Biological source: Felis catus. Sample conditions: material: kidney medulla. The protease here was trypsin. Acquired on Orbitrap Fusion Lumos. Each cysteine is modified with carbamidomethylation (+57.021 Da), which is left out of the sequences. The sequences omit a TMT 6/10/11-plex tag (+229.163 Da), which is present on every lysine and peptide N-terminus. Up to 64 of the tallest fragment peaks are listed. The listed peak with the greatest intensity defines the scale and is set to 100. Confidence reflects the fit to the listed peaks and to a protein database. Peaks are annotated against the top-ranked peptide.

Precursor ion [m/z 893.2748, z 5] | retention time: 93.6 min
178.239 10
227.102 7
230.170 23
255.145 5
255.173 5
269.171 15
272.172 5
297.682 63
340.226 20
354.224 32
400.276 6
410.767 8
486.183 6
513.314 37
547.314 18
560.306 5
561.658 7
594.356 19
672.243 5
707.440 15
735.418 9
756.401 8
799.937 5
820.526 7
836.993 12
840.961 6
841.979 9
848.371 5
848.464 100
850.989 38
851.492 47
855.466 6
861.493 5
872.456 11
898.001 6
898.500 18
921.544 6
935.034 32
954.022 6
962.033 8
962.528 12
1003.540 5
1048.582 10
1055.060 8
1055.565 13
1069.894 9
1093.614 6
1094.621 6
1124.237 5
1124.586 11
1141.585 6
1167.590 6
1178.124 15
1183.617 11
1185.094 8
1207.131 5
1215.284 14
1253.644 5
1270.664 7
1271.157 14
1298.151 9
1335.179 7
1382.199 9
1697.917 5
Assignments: [(272.172, "y2 +PR"), (513.314, "y5 +GIA"), (756.401, "y7 +QD"), (855.466, "y8 +V"), (735.418, "y11²⁺ +QKE"), (799.937, "y12²⁺ +E"), (848.464, "y13²⁺ +P"), (898.001, "y14²⁺ +V"), (962.033, "y15²⁺ +Q"), (1055.060, "y17²⁺ +GE"), (400.276, "b2 +LG"), (269.171, "b3²⁺ +H"), (594.356, "b4 +G"), (297.682, "b4²⁺"), (707.440, "b5 +L"), (354.224, "b5²⁺"), (820.526, "b6 +L"), (410.767, "b6²⁺"), (1093.614, "b9 +SGE"), (547.314, "b9²⁺"), (850.989, "b12²⁺ +YSK"), (935.034, "b14²⁺ +PA"), (1270.664, "b21²⁺"), (255.145, "y2-NH3"), (841.979, "b12-H2O²⁺"), (227.102, "int. PE"), (486.183, "int. PESGD"), (230.170, "tag ion"), (851.492, "b12²⁺+i"), (962.528, "y15²⁺+i"), (1055.565, "y17²⁺+i"), (1094.621, "b9+i"), (1271.157, "b21²⁺+i")]
Best hit: LGHGLLSGEYSKPAPESGDGEQVPEQKEVQDGIAPR [very high]
Molecular formula: C186[13C]12H316N49[15N]3O64; Explained intensity: 70%; Bond coverage: 18 of 35; Protein match: Triosephosphate isomerase (USP5, A0ABI7XRR2); Protein positions: 413-448; Observed mass: 4461.338 Da